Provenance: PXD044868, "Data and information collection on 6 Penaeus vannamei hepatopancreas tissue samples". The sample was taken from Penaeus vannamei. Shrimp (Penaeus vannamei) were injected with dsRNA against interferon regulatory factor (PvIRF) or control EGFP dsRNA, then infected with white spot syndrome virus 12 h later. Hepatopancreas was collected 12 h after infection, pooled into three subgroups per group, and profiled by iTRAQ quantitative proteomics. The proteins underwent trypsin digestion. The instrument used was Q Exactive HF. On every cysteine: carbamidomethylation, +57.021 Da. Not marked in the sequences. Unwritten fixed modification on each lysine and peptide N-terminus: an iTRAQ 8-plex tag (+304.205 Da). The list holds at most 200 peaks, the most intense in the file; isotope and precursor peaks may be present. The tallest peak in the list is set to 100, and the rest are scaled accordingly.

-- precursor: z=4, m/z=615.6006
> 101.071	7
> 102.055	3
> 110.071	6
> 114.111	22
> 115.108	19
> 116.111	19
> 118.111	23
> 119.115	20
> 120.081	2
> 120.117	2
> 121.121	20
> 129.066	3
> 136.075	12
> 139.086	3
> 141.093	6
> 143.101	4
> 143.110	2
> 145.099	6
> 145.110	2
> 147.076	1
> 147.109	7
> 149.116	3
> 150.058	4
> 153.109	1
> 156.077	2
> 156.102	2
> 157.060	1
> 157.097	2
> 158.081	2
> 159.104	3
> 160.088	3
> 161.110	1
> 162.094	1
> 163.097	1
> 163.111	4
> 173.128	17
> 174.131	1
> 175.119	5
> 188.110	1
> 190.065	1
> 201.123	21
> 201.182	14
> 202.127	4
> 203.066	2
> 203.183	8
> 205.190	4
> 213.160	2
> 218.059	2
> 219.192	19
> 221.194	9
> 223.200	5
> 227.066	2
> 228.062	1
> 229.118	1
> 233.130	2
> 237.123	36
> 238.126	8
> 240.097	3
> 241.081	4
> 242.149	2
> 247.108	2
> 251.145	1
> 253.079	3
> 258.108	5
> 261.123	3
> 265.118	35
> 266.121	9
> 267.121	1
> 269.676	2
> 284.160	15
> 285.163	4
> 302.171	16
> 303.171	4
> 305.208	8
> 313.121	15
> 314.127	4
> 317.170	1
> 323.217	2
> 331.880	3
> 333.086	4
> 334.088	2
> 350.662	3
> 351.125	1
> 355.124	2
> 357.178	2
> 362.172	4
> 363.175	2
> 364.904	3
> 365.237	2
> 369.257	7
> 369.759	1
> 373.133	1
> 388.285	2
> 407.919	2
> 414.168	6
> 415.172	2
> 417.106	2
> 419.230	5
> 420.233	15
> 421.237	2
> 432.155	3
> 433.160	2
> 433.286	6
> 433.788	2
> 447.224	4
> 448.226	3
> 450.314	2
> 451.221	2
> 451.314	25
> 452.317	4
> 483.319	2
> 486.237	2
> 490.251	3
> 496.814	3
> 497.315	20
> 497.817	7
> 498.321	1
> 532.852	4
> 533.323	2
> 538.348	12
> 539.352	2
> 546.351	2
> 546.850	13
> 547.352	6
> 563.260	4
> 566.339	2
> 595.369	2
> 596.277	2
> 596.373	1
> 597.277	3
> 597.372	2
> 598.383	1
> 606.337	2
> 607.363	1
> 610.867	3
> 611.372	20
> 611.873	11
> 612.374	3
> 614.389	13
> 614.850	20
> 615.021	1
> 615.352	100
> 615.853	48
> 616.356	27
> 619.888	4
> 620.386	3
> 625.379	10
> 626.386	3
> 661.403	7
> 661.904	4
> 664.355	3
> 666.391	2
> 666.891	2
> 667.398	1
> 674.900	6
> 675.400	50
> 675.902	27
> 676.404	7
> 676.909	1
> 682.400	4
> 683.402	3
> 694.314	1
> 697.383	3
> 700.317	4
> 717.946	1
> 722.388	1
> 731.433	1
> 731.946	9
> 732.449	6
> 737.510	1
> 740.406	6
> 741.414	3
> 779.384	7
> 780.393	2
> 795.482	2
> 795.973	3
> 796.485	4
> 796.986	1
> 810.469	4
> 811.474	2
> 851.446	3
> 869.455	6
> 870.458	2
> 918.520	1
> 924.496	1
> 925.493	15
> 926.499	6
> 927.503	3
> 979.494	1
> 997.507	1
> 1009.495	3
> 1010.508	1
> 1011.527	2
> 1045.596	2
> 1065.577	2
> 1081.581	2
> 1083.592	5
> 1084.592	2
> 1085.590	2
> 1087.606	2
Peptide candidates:
  KQQVEQIQEDSSK	0.99
PTMs: only the fixed ones | Calculated monoisotopic mass: 2458.3795 Da | Precursor mass error: -2.5 ppm | Share of listed intensity explained: 34% | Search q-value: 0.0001 | Measured neutral mass: 2458.373 Da | Peptide ends: one end was not made by the enzyme | Order not shown by the fragments: none
Assignments:
y1	451.31
y2	538.35
y2(2+)	269.68
y3	625.38
y4	740.41
y5	869.46
y6	997.51
b1	737.51
b1(2+)	369.26
b2(2+)	433.29
b3(2+)	497.32
b4(2+)	546.85
b5(2+)	611.37
b6(2+)	675.40
b7(2+)	731.95
b8(2+)	795.97
y3-18	607.36
y4-18	722.39
y5-18	851.45
y6-18	979.49
y6-18(2+)	490.25
b6-18(2+)	666.39
b6-17(2+)	666.89
QED-18 internal	355.12
QVE internal	357.18
QED internal	373.13
immonium Q	101.07
immonium E	102.06
tag reporter	114.11
tag reporter	115.11
tag reporter	116.11
tag reporter	118.11
tag reporter	119.12
tag reporter	120.12
tag reporter	121.12
b1(2+) isotope	369.76
b2(2+) isotope	433.79
y1 isotope	452.32
b3(2+) isotope	497.82
b3(2+) 2nd isotope	498.32
y2 isotope	539.35
b4(2+) isotope	547.35
b5(2+) isotope	611.87
b5(2+) 2nd isotope	612.37
y3 isotope	626.39
b6-17(2+) isotope	667.40
b6(2+) isotope	675.90
b6(2+) 2nd isotope	676.40
b6(2+) 3rd isotope	676.91
b7(2+) isotope	732.45
y4 isotope	741.41
y5 isotope	870.46